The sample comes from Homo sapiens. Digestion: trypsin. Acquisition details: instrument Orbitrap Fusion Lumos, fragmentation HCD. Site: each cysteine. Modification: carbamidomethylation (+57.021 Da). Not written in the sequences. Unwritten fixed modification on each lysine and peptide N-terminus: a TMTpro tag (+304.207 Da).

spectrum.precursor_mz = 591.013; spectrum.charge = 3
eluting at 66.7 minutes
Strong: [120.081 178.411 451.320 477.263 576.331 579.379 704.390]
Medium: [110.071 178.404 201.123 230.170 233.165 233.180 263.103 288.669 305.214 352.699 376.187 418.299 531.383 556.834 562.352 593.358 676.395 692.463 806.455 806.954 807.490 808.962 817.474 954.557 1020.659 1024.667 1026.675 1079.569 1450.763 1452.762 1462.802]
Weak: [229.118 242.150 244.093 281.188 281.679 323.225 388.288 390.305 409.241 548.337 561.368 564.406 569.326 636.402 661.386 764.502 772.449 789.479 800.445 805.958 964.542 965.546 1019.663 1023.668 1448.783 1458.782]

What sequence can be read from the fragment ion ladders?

The precursor sits at m/z 591.013 with charge 3+, so the neutral mass is 1770.017 Da.

The y ladder begins at 19.018 (water plus a proton) and is read from the C-terminus:
y1 451.320: +432.302 = K(+304.21)
y2 579.379: +128.059 = Q
y3 692.463: +113.084 = L/I
y4 807.490: +115.027 = D
y5 954.557: +147.067 = F
Gap between the last y ion and the whole peptide (MH+): 816.47 = a stretch of undetermined residues

b ions: N-terminus first, starting mass one proton (1.007):
b2 477.263: +476.256 = a gap that fits D + G, after taking off the terminal +304.21 (order open)
b3 576.331: +99.068 = V
b4 704.390: +128.059 = Q
b5 817.474: +113.084 = L/I
b6 964.542: +147.068 = F
b7 1079.569: +115.027 = D
From the final b ion to the full peptide (MH+, water subtracted): 673.44 = a stretch of undetermined residues

These steps get as far as (476.256 Da)VQLFDLQK, leaving the gaps open. Any L could be I.

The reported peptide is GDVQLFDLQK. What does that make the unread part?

[TMTpro]-GD accounts for the 476.256 gap (calc. 476.256).
The peptide's calculated mass is 1770.017 Da.

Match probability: 0.99
Matched peaks:
- b4, 704.39
- y1, 451.32
- b2, 477.26
- b3, 576.33
- y2, 579.38
- Imm-F, 120.08
- b5, 817.47
- y2-NH3, 562.35
- b7, 1079.57
- y3, 692.46
- y4, 807.49
- tag ion, 305.21
- LFD internal, 376.19
- DL-CO internal, 201.12
- FD internal, 263.10
- a4, 676.40
- y5, 954.56
- y2-H2O, 561.37
- y2-NH3++, 281.68
- y4-H2O, 789.48
- b5-NH3, 800.45
- QL internal, 242.15
- b6 iso1, 965.55
- b6, 964.54
- DL internal, 229.12
- a3, 548.34